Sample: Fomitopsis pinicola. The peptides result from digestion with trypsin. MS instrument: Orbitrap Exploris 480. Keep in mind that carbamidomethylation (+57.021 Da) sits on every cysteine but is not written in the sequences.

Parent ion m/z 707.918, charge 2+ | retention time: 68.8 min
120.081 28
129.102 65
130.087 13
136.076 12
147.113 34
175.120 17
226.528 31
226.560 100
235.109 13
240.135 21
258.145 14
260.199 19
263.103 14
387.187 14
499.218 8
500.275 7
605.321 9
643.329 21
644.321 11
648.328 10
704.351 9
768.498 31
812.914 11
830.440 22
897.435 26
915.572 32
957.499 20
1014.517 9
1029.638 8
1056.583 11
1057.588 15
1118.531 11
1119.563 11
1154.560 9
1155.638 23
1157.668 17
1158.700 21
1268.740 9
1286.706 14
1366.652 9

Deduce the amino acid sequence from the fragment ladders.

With m/z 707.918 and charge 2+, the precursor has a neutral mass of 1413.821 Da.

y series from the C-terminal end, starting value H2O + H+ (19.018):
y1 147.113: +128.095 = K
y2 260.199: +113.086 = L/I
y(n) 768.498: +508.299 = residues not identified by this step
y(n) 915.572: +147.074 = F
Between the last y ion and the whole peptide (MH+): 499.26 = residues not identified by this step

b series, reading in from the N-terminus, initial value a proton (1.007):
b2 258.145: +257.138 = possibly E + K, or R + T (order not shown)
b3 387.187: +129.042 = E
b4 500.275: +113.088 = L/I
b6 704.351: +204.076 = possibly F + G, or G + M(+15.99) (order not shown)
b(n) 957.499: +253.148 = possibly P + R (order not shown)
b(n) 1056.583: +99.084 = V
b(n) 1155.638: +99.055 = V
b(n) 1268.740: +113.102 = L/I
Delta (MH+ - H2O - last b): 128.08 = K

Given the precursor mass, the b ion at 704.351 and the y ion at 768.498 break bonds that are 57.01 apart: G

Result: <gap 257.138>ELFG<gap 253.148>VVLK, incomplete where a mass is shown. Read L as L or I.

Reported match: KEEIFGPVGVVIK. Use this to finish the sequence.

257.138 = KE (calculated 257.138)
253.148 = PVG (calculated 253.143)
Peptide mass: 1413.823 Da (calculated).

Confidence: 99%
Peaks accounted for: 120.081: Imm-F; 129.102: y1-H2O; 130.087: y1-NH3; 147.113: y1; 240.135: b2-H2O; 258.145: b2; 260.199: y2; 387.187: b3; 500.275: b4; 704.351: b6; 768.498: y8; 915.572: y9; 957.499: b9; 1056.583: b10; 1155.638: b11; 1268.740: b12